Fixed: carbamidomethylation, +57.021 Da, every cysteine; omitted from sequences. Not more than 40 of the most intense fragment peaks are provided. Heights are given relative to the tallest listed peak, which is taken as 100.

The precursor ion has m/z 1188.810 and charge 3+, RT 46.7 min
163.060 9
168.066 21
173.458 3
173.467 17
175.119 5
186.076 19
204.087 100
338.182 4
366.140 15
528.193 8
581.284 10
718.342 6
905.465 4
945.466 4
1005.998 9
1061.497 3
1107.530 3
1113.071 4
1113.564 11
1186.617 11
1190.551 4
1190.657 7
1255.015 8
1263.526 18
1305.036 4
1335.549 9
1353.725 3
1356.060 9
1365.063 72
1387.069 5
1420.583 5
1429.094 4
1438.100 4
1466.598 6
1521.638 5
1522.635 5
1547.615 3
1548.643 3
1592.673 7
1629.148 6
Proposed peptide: STENN(HexNAc2Hex3Fuc1)DSSVAWCDDNLHGWYR
P(correct): 0.90
Mods: an N-glycan of composition HexNAc2Hex3Fuc1 on N5; Molecular formula: C146H214N34O68S; Monoisotopic mass: 3563.4053 Da
Annotation: 175.119 = y1, 338.182 = y2, 581.284 = y4, 718.342 = y5, 945.466 = y7, 1335.549 = y10, 1521.638 = y11, 1592.673 = y12, 168.066 = oxonium HexNAc-2H2O, 186.076 = oxonium HexNAc-H2O, 204.087 = oxonium HexNAc, 366.140 = oxonium HexHexNAc, 528.193 = oxonium Hex2HexNAc, 1263.526 = Y0(2+), 1365.063 = Y1(2+), 1438.100 = Y1+Fuc(2+), 1466.598 = Y2(2+), 1522.635 = y11 M+1

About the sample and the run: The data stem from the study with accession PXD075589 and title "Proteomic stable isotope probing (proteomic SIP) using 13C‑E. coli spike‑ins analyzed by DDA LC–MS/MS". Sample conditions: organism: mouse gut microbiome with Escherichia coli spike-in; material: feces peptides spiked with E. coli peptides; treatment: 13C-labeled E. coli peptide spike-in; dose: 2 atom% 13C. The protease here was trypsin. Recorded with HCD fragmentation (instrument: Orbitrap Fusion).